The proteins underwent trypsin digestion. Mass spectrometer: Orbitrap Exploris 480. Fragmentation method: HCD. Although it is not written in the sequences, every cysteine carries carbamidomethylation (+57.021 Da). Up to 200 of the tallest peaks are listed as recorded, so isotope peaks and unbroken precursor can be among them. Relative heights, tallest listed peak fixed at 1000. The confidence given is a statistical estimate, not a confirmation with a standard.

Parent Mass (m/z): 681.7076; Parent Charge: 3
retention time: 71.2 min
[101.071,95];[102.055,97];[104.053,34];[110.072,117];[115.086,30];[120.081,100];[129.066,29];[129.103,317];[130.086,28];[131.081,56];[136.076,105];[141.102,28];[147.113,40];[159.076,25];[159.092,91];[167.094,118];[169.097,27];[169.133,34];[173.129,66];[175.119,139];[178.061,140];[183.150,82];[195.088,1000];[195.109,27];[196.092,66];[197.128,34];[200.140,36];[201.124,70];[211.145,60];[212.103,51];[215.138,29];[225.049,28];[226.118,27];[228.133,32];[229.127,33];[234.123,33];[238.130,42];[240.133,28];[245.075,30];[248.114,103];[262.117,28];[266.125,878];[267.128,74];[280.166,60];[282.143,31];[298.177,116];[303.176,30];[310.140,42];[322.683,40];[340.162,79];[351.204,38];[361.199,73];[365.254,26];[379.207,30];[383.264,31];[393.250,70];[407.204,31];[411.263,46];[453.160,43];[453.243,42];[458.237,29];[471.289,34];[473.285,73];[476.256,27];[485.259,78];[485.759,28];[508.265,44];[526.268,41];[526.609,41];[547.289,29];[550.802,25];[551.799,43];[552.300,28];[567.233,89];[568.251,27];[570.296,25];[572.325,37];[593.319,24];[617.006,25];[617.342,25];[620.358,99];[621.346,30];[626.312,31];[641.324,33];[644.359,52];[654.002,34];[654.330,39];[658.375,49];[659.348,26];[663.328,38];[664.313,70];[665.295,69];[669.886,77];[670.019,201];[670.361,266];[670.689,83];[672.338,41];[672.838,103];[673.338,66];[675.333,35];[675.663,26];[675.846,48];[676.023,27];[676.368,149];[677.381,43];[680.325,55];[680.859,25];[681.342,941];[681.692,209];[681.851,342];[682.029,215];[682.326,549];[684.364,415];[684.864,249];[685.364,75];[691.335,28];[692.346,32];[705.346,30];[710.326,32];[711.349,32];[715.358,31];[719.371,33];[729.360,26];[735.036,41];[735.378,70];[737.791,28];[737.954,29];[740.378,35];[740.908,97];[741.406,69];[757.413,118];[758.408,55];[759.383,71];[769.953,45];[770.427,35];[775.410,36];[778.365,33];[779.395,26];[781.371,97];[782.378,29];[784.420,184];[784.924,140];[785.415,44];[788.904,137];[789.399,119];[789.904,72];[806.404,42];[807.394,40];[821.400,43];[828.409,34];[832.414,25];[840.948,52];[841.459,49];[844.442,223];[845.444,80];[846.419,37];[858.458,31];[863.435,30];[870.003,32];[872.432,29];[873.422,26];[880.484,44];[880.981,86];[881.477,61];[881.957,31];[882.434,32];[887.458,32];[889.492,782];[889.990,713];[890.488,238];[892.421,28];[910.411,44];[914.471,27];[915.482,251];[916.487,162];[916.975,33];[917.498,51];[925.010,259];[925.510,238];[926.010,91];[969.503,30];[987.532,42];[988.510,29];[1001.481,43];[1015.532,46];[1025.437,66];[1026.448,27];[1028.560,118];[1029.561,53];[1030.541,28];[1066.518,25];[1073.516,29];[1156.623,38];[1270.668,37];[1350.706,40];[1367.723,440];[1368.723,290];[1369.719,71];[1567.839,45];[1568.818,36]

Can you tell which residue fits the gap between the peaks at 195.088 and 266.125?
The match is alanine (A): gap 71.037, residue mass 71.037.

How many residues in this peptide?
The peptide is 19 residues long.

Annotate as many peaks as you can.
| m/z | ion |
|---|---|
| 175.119 | y1+ |
| 303.176 | y2+ |
| 473.285 | y4+ |
| 620.358 | y5+ |
| 757.413 | y6+ |
| 379.207 | y6++ |
| 844.442 | y7+ |
| 915.482 | y8+ |
| 1028.560 | y9+ |
| 1156.623 | y10+ |
| 1270.668 | y11+ |
| 1367.723 | y12+ |
| 684.364 | y12++ |
| 740.908 | y13++ |
| 1567.839 | y14+ |
| 784.420 | y14++ |
| 889.492 | y16++ |
| 925.010 | y17++ |
| 617.006 | y17+++ |
| 195.088 | b2+ |
| 266.125 | b3+ |
| 1015.532 | b10+ |
| 508.265 | b10++ |
| 1350.706 | y12-NH3+ |
| 675.846 | y12-NH3++ |
| 775.410 | y14-H2O++ |
| 880.484 | y16-H2O++ |
| 880.981 | y16-NH3++ |
| 248.114 | b3-H2O+ |
| 658.375 | b7-H2O+ |
| 167.094 | a2+ |
| 238.130 | a3+ |
| 676.023 | precursor-NH3+++ |
| 131.081 | internal AS-CO |
| 141.102 | internal AP-CO |
| 159.076 | internal AS |
| 169.097 | internal AP |
| 173.129 | internal IS-CO |
| 183.150 | internal PI-CO |
| 201.124 | internal IS |
| 211.145 | internal PI |
| 212.103 | internal PN |
| 280.166 | internal PIS-H2O |
| 298.177 | internal PIS |
| 340.162 | internal PNQ |
| 411.263 | internal PISL |
| 453.243 | internal LPNQ |
| 101.071 | imm. Q |
| 110.072 | imm. H |
| 120.081 | imm. F |
| 196.092 | b2+ M+1 |
| 267.128 | b3+ M+1 |
| 617.342 | y17+++ M+1 |
| 684.864 | y12++ M+1 |
| 685.364 | y12++ M+2 |
| 741.406 | y13++ M+1 |
| 784.924 | y14++ M+1 |
| 845.444 | y7+ M+1 |
| 881.477 | y16-NH3++ M+1 |
| 889.990 | y16++ M+1 |
| 890.488 | y16++ M+2 |
| 916.487 | y8+ M+1 |
| 917.498 | y8+ M+2 |
| 925.510 | y17++ M+1 |
| 926.010 | y17++ M+2 |
| 1029.561 | y9+ M+1 |
| 1368.723 | y12+ M+1 |
| 1369.719 | y12+ M+2 |

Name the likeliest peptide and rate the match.
GHAPISLPNQLASHFGLQR (confidence 0.99)